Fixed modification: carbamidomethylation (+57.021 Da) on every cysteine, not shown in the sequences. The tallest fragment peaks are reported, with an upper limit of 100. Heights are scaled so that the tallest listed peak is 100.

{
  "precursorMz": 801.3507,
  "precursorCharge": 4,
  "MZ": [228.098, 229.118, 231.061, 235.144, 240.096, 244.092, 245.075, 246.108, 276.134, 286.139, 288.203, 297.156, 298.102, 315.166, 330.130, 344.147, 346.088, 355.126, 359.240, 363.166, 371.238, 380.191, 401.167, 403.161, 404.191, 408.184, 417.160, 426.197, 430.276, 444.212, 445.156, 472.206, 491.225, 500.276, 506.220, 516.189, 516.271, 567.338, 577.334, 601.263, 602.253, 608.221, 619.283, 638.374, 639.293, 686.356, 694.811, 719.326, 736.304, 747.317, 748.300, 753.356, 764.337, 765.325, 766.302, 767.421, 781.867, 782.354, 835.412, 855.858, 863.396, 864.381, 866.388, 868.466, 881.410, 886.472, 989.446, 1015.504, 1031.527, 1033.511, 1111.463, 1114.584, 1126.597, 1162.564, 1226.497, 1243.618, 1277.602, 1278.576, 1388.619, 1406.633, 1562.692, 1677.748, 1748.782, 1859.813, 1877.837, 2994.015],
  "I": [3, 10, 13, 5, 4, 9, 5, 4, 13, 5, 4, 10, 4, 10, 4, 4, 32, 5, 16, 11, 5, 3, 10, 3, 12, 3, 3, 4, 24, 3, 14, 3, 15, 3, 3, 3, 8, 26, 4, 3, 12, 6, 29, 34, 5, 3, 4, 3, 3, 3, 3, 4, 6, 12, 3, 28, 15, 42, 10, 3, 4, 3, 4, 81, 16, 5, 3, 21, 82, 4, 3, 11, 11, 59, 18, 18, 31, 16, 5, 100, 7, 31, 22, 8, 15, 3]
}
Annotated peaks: 288.203 [y2 +IR]; 359.240 [y3 +A]; 430.276 [y4 +A]; 567.338 [y5 +H]; 638.374 [y6 +A]; 767.421 [y7 +E]; 868.466 [y8 +T]; 1031.527 [y9 +Y]; 516.271 [y9 2+]; 1162.564 [y10 +M]; 1277.602 [y11 +D]; 639.293 [y11 2+]; 1406.633 [y12 +E]; 753.356 [y13 2+ +V]; 781.867 [y14 2+ +G]; 1677.748 [y15 +D]; 1748.782 [y16 +A]; 1877.837 [y17 +E]; 363.166 [b3 +SQF]; 491.225 [b4 +Q]; 619.283 [b5 +Q]; 782.354 [b6 +Y]; 881.410 [b7 +V]; 1111.463 [b9 +DD]; 1226.497 [b10 +D]; 1388.619 [y12-H2O]; 694.811 [y12-H2O 2+]; 866.388 [y16-NH3 2+]; 1859.813 [y17-H2O]; 602.253 [b5-NH3]; 764.337 [b6-H2O]; 765.325 [b6-NH3]; 863.396 [b7-H2O]; 864.381 [b7-NH3]; 229.118 [internal VE]; 231.061 [internal DD]; 244.092 [internal ADG]; 245.075 [internal ED]; 276.134 [internal QF]; 286.139 [internal GVE]; 330.130 [internal VDD]; 344.147 [internal DVE]; 346.088 [internal DDD]; 401.167 [internal DGVE]; 404.191 [internal QFQ]; 445.156 [internal VDDD]
First choice: SQFQQYVDDDVEADGVEDMYTEAHAAIR [0.99]
Formula: C136H200N36O52S; Theoretical neutral mass: 3201.3833 Da; Share of listed intensity explained: 80%; Backbone bonds with an ion: 23 of 27; Measured neutral mass: 3201.374 Da; Order not fixed by the main ion series: S1-F3, I27-R28

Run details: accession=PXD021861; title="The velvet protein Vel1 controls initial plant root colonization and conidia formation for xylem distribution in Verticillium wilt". Sampled organism(s): Verticillium dahliae JR2. The sample: strain: JR2; material: mycelium; medium: potato dextrose medium; time: 72 h growth; extract: GFP-Trap affinity pull-down. Proteins were proteolysed with trypsin. The instrument was Q Exactive HF. These are deconvoluted peaks, so an ion of higher charge, the precursor included, can appear at its 1+ m/z.